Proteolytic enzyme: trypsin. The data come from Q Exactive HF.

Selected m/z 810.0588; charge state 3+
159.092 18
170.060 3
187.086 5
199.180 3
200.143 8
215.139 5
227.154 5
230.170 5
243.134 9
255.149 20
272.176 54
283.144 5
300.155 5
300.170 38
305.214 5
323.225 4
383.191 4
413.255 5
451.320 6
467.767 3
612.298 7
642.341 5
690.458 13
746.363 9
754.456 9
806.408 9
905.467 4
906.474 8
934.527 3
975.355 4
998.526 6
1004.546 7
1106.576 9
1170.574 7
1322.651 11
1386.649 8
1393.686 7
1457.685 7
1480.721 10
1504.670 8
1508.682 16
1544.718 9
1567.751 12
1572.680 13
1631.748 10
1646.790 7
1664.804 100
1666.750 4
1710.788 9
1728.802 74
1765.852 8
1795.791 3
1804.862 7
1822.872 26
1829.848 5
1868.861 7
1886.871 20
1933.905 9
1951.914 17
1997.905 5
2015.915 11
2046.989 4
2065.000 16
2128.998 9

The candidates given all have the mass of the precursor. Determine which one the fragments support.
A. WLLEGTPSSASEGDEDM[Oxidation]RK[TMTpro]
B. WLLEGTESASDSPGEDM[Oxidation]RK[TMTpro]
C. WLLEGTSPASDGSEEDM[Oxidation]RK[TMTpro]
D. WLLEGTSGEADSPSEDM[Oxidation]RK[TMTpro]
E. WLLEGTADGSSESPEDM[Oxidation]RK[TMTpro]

Option A. Count the b and y ions that match: 15 for A, 10 for B, 12 for C, 10 for D and 10 for E.

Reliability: firm, 99%
Peaks accounted for: 451.320 = y1 | 754.456 = y3 | 998.526 = y5 | 1170.574 = y7 | 1386.649 = y9 | 1457.685 = y10 | 1544.718 = y11 | 1631.748 = y12 | 1728.802 = y13 | 1829.848 = y14 | 1886.871 = y15 | 2015.915 = y16 | 2128.998 = y17 | 300.170 = b2 | 413.255 = b3 | 690.458 = y3-64 | 934.527 = y5-64 | 1106.576 = y7-64 | 1322.651 = y9-64 | 1393.686 = y10-64 | 1480.721 = y11-64 | 1567.751 = y12-64 | 1664.804 = y13-64 | 1710.788 = y13-18 | 1765.852 = y14-64 | 1822.872 = y15-64 | 1868.861 = y15-18 | 1951.914 = y16-64 | 1997.905 = y16-18 | 2065.000 = y17-64 | 272.176 = a2 | 215.139 = internal LE-28 | 243.134 = internal LE | 300.155 = internal LEG | 159.092 = W immonium | 305.214 = cleaved tag